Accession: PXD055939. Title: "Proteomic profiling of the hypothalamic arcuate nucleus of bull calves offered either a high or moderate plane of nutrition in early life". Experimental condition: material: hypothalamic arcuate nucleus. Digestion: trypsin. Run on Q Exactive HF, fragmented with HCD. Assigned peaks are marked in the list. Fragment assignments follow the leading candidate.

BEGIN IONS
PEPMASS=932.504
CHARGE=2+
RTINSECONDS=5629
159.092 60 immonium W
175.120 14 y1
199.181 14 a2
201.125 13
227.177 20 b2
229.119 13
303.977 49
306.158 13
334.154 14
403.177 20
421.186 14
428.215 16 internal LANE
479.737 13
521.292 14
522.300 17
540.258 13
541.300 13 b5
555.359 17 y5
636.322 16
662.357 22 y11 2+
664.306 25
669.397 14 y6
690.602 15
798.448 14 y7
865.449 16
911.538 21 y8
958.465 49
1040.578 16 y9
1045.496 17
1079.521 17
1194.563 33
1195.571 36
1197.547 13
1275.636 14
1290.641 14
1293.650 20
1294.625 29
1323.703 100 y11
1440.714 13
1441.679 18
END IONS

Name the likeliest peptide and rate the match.
ILANEPWELENPVLAR (0.99)

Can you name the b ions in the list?
b2 and b5.